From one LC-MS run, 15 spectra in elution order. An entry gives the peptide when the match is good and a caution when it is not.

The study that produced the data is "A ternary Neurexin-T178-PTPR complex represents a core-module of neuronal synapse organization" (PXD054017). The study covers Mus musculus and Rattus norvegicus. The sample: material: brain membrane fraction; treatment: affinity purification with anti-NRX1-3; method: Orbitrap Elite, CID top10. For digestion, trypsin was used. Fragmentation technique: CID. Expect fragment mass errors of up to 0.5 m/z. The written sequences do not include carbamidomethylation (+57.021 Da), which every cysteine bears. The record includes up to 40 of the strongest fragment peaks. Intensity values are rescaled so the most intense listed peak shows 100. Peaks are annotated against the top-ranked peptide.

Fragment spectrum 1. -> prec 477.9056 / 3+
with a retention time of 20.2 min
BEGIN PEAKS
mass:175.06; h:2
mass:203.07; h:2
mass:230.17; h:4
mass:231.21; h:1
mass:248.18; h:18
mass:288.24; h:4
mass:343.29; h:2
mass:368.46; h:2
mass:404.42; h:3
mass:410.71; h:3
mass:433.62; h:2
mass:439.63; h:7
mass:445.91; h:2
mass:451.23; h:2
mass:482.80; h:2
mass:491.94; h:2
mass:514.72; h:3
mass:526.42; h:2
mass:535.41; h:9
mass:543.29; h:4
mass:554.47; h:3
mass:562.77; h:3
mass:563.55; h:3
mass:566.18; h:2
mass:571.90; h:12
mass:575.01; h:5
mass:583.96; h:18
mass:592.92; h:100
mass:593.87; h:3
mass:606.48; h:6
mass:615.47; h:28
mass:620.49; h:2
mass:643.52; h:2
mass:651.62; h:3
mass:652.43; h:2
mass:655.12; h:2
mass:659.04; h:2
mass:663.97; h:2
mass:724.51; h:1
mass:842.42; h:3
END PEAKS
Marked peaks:
y2: 248.18
y10^2+: 571.90
y11^2+: 615.47
b8: 842.42
b10^2+: 535.41
b11^2+: 592.92
y2-H2O: 230.17
y11-H2O^2+: 606.48
b11-H2O^2+: 583.96
a2: 175.06
ID: DSSNTHSLKVDTK
Match confidence: 0.99
Other contenders: none

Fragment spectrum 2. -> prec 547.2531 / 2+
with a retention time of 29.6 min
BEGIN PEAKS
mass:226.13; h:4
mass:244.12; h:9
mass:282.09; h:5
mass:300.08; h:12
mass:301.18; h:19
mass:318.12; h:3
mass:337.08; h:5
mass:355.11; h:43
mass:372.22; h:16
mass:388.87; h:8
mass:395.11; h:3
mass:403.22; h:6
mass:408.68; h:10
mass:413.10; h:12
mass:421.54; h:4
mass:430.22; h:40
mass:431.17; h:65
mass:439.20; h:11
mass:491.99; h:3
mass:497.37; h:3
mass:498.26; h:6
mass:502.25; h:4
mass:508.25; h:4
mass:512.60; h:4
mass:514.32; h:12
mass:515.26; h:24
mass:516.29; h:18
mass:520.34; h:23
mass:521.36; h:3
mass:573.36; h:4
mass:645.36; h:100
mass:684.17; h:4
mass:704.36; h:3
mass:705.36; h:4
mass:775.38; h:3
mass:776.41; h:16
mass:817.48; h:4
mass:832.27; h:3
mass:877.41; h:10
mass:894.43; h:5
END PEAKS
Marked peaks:
y2: 244.12
y3: 301.18
y4: 372.22
y6: 645.36
y7: 776.41
y7^2+: 388.87
y8: 877.41
y8^2+: 439.20
b3: 318.12
y2-H2O: 226.13
y4-NH3: 355.11
y5-NH3: 515.26
y8-H2O^2+: 430.22
b3-H2O: 300.08
b4-H2O: 431.17
b6-H2O: 704.36
b7-H2O: 775.38
b8-H2O: 832.27
ID: ESTMICAGPK
Match confidence: 0.99
Other contenders: none

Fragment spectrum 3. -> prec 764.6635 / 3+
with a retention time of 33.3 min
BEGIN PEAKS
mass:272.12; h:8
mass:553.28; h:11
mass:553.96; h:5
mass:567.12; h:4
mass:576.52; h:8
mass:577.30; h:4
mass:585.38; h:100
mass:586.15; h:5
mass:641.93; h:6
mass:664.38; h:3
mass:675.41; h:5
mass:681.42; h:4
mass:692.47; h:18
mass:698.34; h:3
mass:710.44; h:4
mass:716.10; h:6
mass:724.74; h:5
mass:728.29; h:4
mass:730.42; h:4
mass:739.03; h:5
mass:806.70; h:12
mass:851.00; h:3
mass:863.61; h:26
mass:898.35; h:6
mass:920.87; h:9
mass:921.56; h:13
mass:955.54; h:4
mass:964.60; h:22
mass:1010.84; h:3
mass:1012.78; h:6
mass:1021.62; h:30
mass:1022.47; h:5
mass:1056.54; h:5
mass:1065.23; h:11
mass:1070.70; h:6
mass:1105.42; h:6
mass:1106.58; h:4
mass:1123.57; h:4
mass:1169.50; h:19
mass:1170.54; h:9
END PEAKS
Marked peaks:
y2: 272.12
y10: 1169.50
y10^2+: 585.38
y11^2+: 641.93
y12^2+: 692.47
y14^2+: 806.70
y15^2+: 863.61
y16^2+: 920.87
y17^2+: 964.60
y18^2+: 1021.62
y19^2+: 1065.23
y19^3+: 710.44
b5: 567.12
b10: 1123.57
b18^2+: 1010.84
y17-H2O^2+: 955.54
b10-H2O: 1105.42
b10-H2O^2+: 553.28
b10-H2O iso1: 1106.58
y10 iso1: 1170.54
ID: YSNSDNVETIPNSGHM(ox)EEPR
Match confidence: 0.99
Other contenders: none

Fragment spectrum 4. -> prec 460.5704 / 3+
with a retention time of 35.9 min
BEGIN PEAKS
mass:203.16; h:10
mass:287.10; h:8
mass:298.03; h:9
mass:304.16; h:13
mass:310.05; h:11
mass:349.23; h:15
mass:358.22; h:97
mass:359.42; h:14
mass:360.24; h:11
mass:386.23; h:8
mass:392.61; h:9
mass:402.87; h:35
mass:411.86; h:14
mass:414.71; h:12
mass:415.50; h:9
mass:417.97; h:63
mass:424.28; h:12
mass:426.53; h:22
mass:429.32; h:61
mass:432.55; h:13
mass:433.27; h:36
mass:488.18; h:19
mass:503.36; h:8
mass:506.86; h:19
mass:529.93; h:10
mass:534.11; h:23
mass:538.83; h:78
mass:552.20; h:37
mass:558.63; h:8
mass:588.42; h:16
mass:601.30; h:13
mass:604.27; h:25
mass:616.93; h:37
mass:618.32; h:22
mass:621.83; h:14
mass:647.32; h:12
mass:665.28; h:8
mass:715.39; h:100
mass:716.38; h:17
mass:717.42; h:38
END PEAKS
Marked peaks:
y5: 618.32
y6: 715.39
y6^2+: 358.22
y7^2+: 414.71
y9^2+: 538.83
y10^2+: 588.42
y11^2+: 616.93
b3: 304.16
b5: 552.20
b6: 665.28
y5-NH3: 601.30
b3-NH3: 287.10
b5-H2O: 534.11
b6-H2O: 647.32
y6 iso1: 716.38
ID: M(ox)GVM(ox)TLPSDLRK
Match confidence: 0.99
Other contenders: none

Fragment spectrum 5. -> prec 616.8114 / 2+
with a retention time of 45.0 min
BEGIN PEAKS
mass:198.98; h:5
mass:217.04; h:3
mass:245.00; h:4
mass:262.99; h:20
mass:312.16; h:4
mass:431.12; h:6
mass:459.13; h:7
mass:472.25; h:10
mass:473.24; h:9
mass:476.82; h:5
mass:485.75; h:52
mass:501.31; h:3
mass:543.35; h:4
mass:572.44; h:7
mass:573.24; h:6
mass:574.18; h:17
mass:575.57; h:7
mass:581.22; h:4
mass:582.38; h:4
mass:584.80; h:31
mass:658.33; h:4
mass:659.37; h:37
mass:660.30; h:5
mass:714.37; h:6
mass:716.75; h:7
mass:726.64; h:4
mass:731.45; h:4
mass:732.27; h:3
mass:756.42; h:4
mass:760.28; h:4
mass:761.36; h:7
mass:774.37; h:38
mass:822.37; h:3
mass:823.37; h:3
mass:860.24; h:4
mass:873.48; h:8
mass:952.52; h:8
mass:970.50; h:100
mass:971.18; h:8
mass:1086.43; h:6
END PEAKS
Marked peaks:
y4: 501.31
y6: 659.37
y7: 774.37
y8: 873.48
y9: 970.50
y9^2+: 485.75
y10^2+: 543.35
b2: 262.99
b4: 459.13
b5: 574.18
b7: 732.27
b8: 860.24
b10: 1086.43
y7-H2O: 756.42
y9-H2O: 952.52
b2-H2O: 245.00
b7-H2O: 714.37
a4: 431.12
y6 iso1: 660.30
ID: M(ox)DPVDGTQLLK
Match confidence: 0.99
Other contenders: none

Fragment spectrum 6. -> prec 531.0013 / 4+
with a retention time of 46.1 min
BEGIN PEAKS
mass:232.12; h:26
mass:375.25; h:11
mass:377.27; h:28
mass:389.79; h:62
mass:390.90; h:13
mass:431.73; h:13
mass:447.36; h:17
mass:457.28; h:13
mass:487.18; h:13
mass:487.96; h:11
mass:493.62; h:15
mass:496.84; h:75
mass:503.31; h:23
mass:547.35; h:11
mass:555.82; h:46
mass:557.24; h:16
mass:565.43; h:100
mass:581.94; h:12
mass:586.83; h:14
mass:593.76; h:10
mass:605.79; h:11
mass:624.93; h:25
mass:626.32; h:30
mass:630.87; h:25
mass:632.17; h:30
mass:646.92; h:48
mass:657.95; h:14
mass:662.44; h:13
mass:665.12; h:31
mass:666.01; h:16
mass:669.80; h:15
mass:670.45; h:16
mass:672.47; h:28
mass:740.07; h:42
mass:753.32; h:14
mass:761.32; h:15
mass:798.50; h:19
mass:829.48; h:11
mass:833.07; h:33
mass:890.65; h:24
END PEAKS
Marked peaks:
y2: 232.12
y4: 503.31
y6^2+: 389.79
y7^2+: 447.36
y10^2+: 646.92
y10^3+: 431.73
y11^2+: 740.07
y13^2+: 833.07
y13^3+: 555.82
y14^2+: 890.65
y15^3+: 632.17
y16^3+: 665.12
b4: 457.28
b7: 829.48
b11^2+: 672.47
b15^3+: 630.87
y6-NH3: 761.32
b10-H2O^2+: 605.79
b9^3+ or y9^3+: 377.27
y8^2+ or b8^2+: 496.84
y9^2+ or b9^2+: 565.43
ID: KVNDGEWYHVDFQRDGR
Match confidence: 0.99
Other contenders: none

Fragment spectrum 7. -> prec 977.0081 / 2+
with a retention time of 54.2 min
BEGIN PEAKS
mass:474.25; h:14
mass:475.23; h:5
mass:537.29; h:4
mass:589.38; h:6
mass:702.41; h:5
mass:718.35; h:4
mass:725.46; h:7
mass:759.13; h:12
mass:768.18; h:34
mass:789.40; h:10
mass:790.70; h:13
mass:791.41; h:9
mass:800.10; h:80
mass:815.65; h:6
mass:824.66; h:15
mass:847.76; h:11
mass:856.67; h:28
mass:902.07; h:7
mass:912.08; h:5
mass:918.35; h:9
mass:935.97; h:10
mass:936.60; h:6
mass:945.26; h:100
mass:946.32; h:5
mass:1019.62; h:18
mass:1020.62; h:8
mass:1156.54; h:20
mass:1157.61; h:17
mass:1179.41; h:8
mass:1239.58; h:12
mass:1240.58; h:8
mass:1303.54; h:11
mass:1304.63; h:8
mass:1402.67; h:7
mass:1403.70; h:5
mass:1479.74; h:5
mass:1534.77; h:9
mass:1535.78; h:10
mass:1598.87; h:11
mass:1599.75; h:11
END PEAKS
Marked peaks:
y4: 474.25
y5: 589.38
y6: 718.35
y7: 789.40
y8: 918.35
y9: 1019.62
y10: 1156.54
y11: 1303.54
y12: 1402.67
y14: 1598.87
y14^2+: 800.10
y15^2+: 856.67
b13: 1479.74
y4 iso1: 475.23
y9 iso1: 1020.62
y10 iso1: 1157.61
y11 iso1: 1304.63
y12 iso1: 1403.70
y14 iso1: 1599.75
ID: IQLPVVM(ox)HTEAEDVSLR
Match confidence: 0.99
Other contenders: none

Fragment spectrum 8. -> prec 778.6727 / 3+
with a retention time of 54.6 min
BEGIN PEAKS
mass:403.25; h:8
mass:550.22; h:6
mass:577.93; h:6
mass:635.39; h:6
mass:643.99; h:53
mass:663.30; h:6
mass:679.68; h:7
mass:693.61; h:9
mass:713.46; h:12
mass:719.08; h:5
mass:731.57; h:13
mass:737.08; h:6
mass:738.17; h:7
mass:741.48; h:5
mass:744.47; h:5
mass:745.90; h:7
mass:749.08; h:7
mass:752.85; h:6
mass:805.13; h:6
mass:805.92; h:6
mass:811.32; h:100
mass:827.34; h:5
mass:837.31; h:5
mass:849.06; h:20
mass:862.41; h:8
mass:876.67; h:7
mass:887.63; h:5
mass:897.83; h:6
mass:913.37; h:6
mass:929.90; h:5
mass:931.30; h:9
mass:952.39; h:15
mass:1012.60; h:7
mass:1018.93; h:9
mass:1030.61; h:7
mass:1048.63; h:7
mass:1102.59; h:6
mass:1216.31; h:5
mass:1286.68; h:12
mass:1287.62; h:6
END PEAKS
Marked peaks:
y11: 1286.68
y11^2+: 643.99
y12^2+: 693.61
y13^2+: 737.08
b7: 862.41
b9: 1048.63
b8-H2O: 931.30
b9-H2O: 1030.61
y11 iso1: 1287.62
ID: TCEEQTLSVPYNDYGDSKDI
Match confidence: 0.60
Other contenders: none

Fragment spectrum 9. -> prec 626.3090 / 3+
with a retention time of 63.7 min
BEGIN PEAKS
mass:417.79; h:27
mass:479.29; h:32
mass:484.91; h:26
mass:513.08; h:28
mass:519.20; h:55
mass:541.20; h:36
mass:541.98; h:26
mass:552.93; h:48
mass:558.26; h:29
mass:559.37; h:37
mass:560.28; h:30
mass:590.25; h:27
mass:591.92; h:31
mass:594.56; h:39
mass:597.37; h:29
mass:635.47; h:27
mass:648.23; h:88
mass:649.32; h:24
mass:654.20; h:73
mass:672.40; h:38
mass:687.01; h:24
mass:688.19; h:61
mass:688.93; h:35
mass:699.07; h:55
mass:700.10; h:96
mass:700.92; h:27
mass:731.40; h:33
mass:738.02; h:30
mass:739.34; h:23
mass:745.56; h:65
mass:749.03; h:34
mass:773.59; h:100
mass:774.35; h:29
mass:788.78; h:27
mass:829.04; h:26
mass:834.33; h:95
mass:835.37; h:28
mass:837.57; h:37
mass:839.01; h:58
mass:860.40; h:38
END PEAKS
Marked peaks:
y4: 519.20
y5: 648.23
y6: 834.33
y6^2+: 417.79
y12^2+: 688.19
y13^2+: 738.02
y14^2+: 788.78
y15^2+: 839.01
b6: 559.37
b7: 672.40
y5 iso1: 649.32
y6 iso1: 835.37
ID: SLTTVGLSGNLWECSPR
Match confidence: 0.99
Other contenders: none

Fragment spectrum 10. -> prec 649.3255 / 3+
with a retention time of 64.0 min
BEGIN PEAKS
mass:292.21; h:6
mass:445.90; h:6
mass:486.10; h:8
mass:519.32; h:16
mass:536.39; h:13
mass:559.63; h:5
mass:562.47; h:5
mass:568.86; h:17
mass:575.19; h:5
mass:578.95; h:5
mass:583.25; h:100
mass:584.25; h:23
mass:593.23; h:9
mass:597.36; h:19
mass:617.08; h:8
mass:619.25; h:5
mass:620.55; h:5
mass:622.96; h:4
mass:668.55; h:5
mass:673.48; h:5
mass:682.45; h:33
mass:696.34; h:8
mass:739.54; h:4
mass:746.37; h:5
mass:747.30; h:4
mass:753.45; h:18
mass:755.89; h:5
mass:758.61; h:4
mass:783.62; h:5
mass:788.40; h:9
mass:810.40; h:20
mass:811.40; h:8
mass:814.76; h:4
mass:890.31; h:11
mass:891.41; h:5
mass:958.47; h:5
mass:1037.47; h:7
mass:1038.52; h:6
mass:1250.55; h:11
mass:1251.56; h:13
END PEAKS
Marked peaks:
y5: 583.25
y5^2+: 292.21
y6: 696.34
y7: 753.45
y8: 810.40
b5: 575.19
b8: 890.31
b9: 1037.47
b9^2+: 519.32
b10^2+: 568.86
b11^2+: 597.36
b12: 1250.55
b13^2+: 682.45
b10-H2O^2+: 559.63
b13-H2O^2+: 673.48
y5 iso1: 584.25
y8 iso1: 811.40
ID: EM(ox)QVASDLFVGGIPPDVR
Match confidence: 0.90
Other contenders: none

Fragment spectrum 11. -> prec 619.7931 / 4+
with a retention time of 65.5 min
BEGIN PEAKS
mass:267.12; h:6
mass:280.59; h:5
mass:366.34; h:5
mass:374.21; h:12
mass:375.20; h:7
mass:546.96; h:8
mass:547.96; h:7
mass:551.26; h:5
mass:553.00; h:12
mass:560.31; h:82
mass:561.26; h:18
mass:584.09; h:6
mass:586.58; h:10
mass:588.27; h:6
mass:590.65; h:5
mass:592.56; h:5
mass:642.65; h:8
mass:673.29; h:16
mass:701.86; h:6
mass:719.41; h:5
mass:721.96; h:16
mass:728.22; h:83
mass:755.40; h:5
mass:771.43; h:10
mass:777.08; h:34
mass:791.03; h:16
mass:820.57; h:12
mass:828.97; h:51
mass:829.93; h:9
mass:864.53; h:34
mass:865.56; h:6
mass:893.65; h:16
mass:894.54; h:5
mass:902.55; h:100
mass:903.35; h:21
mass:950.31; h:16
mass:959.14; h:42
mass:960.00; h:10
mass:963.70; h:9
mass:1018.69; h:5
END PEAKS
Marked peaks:
y4: 374.21
y5: 560.31
y5^2+: 280.59
y6: 673.29
y7: 820.57
y13^2+: 791.03
y14^2+: 864.53
y16^2+: 963.70
y18^3+: 728.22
y19^3+: 777.08
b4: 551.26
b12^2+: 771.43
b13^2+: 828.97
b13^3+: 553.00
b14^2+: 902.55
b15^2+: 959.14
b14-H2O^2+: 893.65
a2: 267.12
b15-H2O^2+ or b15-NH3^2+: 950.31
y5 iso1: 561.26
ID: FFKQPTFCSHCTDFIWGIGK
Match confidence: 0.99
Other contenders: none

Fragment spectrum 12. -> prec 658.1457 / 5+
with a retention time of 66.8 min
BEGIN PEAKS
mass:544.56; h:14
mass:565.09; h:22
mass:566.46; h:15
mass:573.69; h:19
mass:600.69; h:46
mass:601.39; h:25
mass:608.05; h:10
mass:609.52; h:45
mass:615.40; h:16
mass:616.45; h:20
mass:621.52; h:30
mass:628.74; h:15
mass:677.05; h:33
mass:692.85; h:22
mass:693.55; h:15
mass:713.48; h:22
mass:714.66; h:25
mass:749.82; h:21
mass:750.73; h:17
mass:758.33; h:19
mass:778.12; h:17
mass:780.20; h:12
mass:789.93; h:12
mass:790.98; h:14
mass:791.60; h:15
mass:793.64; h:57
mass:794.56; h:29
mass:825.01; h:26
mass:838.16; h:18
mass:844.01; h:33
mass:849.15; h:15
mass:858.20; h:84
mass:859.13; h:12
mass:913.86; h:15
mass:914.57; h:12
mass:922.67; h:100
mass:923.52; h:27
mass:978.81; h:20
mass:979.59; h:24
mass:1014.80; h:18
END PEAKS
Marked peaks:
y14^2+: 793.64
y15^2+: 858.20
y16^2+: 922.67
y18^2+: 1014.80
y18^3+: 677.05
y23^3+: 844.01
b7: 758.33
ID: IGVKFNVGTDDIAIEESNAIINDGKYHVVR
Match confidence: 0.90
Other contenders: none

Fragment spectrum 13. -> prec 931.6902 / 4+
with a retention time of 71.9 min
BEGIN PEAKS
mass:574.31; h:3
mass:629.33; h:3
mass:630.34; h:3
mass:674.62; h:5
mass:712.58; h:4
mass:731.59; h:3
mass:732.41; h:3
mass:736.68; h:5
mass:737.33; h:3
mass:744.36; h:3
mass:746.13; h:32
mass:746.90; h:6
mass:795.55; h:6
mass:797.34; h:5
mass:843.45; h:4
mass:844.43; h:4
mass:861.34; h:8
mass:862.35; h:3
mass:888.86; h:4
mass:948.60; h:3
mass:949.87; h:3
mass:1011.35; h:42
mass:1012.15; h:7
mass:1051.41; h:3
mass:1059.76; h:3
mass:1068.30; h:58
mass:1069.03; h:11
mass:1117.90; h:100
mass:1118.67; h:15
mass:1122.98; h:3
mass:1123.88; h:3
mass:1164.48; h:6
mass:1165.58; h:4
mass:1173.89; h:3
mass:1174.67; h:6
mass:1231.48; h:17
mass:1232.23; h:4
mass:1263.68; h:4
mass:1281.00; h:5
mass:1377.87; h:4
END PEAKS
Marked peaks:
y9: 1051.41
y16^2+: 888.86
y18^2+: 1011.35
y19^2+: 1068.30
y20^2+: 1117.90
y22^2+: 1231.48
b7: 861.34
b8: 948.60
b11: 1263.68
b5-H2O: 629.33
b5-NH3: 630.34
b6-H2O: 744.36
b7-H2O: 843.45
b7 iso1: 862.35
ID: ELEQM(ox)DVSSEVNIVNPFALEPTTLDNEDSDTKK
Match confidence: 0.90
Other contenders: none

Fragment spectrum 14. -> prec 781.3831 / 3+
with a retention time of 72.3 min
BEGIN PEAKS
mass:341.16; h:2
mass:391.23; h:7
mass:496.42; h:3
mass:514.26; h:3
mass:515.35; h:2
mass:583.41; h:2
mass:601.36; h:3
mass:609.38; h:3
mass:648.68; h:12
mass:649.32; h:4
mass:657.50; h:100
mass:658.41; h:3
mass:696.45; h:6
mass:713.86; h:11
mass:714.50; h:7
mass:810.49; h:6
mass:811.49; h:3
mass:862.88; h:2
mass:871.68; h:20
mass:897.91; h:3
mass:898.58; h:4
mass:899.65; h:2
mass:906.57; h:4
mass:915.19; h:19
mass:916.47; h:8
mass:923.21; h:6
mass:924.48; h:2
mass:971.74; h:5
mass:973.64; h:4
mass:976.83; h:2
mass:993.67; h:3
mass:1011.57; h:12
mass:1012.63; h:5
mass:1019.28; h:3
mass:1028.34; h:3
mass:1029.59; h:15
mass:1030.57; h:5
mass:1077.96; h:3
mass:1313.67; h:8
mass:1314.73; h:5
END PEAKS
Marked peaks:
y3: 391.23
y5: 609.38
y6: 696.45
y7: 810.49
y8: 973.64
y11: 1313.67
y11^2+: 657.50
y12^2+: 713.86
y14^2+: 871.68
y15^2+: 915.19
y16^2+: 971.74
y17^2+: 1028.34
b5: 514.26
b6: 601.36
b8: 916.47
b9: 1029.59
b17^2+: 976.83
b5-H2O: 496.42
b8-H2O: 898.58
b9-H2O: 1011.57
y11-H2O^2+ or y11-NH3^2+: 648.68
y7 iso1: 811.49
b8-H2O iso1: 899.65
b9-H2O iso1: 1012.63
b9 iso1: 1030.57
y11 iso1: 1314.73
ID: TSVLLSWEIPENYNSAM(ox)PFK
Match confidence: 0.99
Other contenders: none

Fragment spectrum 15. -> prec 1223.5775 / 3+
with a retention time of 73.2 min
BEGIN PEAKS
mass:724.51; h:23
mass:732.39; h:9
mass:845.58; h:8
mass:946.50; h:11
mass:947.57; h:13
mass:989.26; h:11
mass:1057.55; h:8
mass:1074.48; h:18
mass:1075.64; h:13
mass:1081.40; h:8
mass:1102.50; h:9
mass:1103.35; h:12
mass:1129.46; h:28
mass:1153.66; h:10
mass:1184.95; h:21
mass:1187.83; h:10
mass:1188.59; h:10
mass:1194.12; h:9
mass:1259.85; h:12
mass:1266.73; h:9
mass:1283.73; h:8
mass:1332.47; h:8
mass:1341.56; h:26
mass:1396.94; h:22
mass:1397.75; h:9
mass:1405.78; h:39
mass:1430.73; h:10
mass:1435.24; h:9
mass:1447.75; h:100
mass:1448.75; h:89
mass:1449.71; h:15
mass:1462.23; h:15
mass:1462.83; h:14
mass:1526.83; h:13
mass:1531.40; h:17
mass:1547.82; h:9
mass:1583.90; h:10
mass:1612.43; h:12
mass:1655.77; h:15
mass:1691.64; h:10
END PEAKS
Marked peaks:
y6: 732.39
y7: 845.58
y8: 946.50
y9: 1074.48
y10: 1187.83
y12: 1447.75
y12^2+: 724.51
y19^2+: 1129.46
y28^2+: 1655.77
b9: 989.26
y9-NH3: 1057.55
y12-NH3: 1430.73
b19-H2O^2+: 1102.50
y9 iso1: 1075.64
y12 iso1: 1448.75
ID: MDLSGNEIEYMEPHVFETVPYLQTLQLDSNR
Match confidence: 0.90
Other contenders: none